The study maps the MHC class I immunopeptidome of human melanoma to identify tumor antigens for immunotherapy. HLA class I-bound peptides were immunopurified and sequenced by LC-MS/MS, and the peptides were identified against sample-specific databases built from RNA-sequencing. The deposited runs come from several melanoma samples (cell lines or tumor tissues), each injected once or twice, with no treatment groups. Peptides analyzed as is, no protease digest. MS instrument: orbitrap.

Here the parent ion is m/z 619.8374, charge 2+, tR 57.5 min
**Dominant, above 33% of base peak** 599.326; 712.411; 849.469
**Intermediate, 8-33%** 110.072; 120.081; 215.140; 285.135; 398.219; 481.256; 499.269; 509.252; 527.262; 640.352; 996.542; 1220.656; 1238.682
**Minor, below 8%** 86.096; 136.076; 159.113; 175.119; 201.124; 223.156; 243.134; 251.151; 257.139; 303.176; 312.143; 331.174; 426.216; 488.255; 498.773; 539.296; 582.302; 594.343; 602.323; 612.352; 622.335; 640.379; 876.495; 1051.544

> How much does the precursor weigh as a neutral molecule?
Take the m/z, subtract 1.00728, multiply what remains by 2, and you get 1237.660 Da.

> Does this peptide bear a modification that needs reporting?
None.

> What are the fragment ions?
86.096 Imm-L/I, 110.072 Imm-H, 120.081 Imm-F, 175.119 y1, 215.140 a2, 223.156 HL-CO internal, 243.134 b2, 251.151 HL internal, 257.139 FH-CO internal, 285.135 FH internal, 303.176 y2, 398.219 IFH internal, 498.773 y8^2+, 499.269 a4, 509.252 b4-H2O, 527.262 b4, 582.302 y5-NH3, 599.326 y5, 612.352 a5, 622.335 b5-H2O, 640.352 b5, 712.411 y6, 849.469 y7, 996.542 y8

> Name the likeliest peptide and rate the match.
EIFHLPQAQR
Probability correct: 99%
Other candidates: -